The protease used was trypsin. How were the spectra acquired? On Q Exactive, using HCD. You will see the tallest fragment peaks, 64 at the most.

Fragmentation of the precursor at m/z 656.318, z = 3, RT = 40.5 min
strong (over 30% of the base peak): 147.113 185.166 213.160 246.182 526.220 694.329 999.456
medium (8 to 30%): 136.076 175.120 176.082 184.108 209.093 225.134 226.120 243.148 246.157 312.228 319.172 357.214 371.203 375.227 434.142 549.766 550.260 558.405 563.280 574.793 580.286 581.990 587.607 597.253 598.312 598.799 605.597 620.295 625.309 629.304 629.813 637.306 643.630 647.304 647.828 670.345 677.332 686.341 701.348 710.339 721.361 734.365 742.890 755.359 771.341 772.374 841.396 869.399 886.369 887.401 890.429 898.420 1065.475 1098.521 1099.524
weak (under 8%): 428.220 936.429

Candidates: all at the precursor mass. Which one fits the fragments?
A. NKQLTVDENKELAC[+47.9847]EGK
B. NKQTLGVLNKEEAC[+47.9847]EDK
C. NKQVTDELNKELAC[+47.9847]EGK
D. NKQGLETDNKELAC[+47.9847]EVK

The answer is D. Per candidate, the matched b and y ions number 3 for A, 3 for B, 4 for C and 12 for D.

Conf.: 90%
Fragment ions: 147.113 (y(1)), 246.182 (y(2)), 375.227 (y(3)), 526.220 (y(4)), 597.253 (y(5)), 710.339 (y(6)), 243.148 (b(2)), 371.203 (b(3)), 428.220 (b(4)), 670.345 (b(6)), 629.304 (b(11) 2+), 721.361 (b(13) 2+), 357.214 (y(3)-H2O), 225.134 (b(2)-H2O), 226.120 (b(2)-NH3), 869.399 (b(8)-NH3), 620.295 (b(11)-H2O 2+), 677.332 (b(12)-NH3 2+)